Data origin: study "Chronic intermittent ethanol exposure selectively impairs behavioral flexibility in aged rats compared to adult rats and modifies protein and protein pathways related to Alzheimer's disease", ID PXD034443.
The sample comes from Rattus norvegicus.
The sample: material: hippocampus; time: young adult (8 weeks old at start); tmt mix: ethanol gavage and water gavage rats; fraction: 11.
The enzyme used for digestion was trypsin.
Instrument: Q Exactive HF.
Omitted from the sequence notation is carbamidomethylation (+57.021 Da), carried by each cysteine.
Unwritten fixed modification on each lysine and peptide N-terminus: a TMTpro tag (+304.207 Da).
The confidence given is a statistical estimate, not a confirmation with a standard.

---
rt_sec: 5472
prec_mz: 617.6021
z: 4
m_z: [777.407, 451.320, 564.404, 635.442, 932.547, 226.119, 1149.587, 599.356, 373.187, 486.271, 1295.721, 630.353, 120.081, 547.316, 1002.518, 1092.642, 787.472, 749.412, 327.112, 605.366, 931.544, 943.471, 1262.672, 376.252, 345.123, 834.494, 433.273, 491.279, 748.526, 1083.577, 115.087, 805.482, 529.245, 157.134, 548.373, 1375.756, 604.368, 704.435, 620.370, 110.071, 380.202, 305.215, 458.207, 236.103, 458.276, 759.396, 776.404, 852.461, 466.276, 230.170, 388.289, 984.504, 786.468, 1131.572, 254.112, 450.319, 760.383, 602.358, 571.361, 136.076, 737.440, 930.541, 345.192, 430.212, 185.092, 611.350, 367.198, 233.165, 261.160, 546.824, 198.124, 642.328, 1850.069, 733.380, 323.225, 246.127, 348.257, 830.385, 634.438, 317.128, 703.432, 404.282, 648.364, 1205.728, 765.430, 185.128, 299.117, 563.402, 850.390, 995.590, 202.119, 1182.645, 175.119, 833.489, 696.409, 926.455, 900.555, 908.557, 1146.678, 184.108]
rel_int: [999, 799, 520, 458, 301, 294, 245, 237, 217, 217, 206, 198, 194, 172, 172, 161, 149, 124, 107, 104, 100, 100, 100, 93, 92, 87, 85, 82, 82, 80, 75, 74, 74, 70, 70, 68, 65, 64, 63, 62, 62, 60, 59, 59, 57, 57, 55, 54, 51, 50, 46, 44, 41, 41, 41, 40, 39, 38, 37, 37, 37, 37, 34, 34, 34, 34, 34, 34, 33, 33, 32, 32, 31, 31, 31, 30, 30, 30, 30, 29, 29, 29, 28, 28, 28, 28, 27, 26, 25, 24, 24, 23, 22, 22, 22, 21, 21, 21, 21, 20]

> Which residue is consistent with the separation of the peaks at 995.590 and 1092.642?
Peak-to-peak difference 97.052; matches proline (P), residue mass 97.053.

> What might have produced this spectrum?
AGNTEPQFIIPSCIAIK
Assignment confidence: 99%

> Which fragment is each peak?
mz,ion
120.081,imm. F
157.134,internal-IA-CO
185.092,internal-PS
185.128,internal-IA
198.124,internal-PQ-CO
226.119,internal-PQ
233.165,internal-FI-CO
261.160,internal-FI
305.215,whole tag
327.112,internal-PSC-H2O
345.123,internal-PSC
348.257,a1
373.187,internal-PQF
376.252,b1
433.273,b2
451.320,y1
458.207,internal-IPSC
486.271,internal-PQFI
529.245,internal-PSCIA
546.824,y7(2+)
547.316,b3
564.404,y2
599.356,internal-PQFII
620.370,a4
630.353,b4-H2O
635.442,y3
642.328,internal-PSCIAI
648.364,b4
696.409,internal-PQFIIP
748.526,y4
749.412,a5
759.396,b5-H2O
760.383,b5-NH3
777.407,b5
908.557,y5
984.504,b7-H2O
995.590,y6
1002.518,b7
1092.642,y7
1131.572,b8-H2O
1149.587,b8
1205.728,y8
1262.672,b9
1375.756,b10

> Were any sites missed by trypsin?
No.

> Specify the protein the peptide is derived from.
Actin-related protein 3 (Actr3, Q4V7C7), residues 22 to 38.

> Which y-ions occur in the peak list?
y1, y2, y3, y4, y5, y6, y7 and y8.